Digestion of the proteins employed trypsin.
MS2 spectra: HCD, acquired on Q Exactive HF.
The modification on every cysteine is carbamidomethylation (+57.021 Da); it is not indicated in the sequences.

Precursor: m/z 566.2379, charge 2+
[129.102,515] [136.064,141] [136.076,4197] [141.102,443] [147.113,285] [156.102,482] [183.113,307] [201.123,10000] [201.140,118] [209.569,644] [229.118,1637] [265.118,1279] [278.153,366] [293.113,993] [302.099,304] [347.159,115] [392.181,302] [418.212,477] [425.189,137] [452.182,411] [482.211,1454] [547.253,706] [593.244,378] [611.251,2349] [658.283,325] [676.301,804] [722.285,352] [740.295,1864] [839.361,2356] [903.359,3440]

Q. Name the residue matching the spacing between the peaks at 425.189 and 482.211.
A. The two peaks differ by 57.022; this matches glycine (G), residue mass 57.021.

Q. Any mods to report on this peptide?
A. Yes, it is modified: oxidation on M7.

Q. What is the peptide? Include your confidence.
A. DIYEEGM(ox)MK
Confidence: 90%
Also possible: DIYEEGMM(ox)K - 5%
The peaks do not settle the modification site.

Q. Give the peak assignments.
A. 129.10 = y1-H2O | 136.08 = imm(Y) | 147.11 = y1 | 201.12 = a2 | 229.12 = b2 | 265.12 = internal-YE-CO | 278.15 = y2 | 293.11 = internal-YE | 392.18 = b3 | 418.21 = y4-CH4SO | 425.19 = y3 | 452.18 = y7²⁺ | 482.21 = y4 | 547.25 = y5-CH4SO | 593.24 = y5-H2O | 611.25 = y5 | 676.30 = y6-CH4SO | 722.29 = y6-H2O | 740.30 = y6 | 839.36 = y7-CH4SO | 903.36 = y7

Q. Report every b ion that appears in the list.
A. b2 and b3.

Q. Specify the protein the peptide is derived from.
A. Uncharacterized protein (At5g28740, A0A178ULT4), residues 270 to 278 (other genes whose proteins hold it: 3).

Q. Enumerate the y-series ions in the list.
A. y1, y2, y3, y4, y5, y6 and y7.

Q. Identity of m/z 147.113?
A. m/z 147.113 is identified as y1, representing the last residue (K), charge 1+.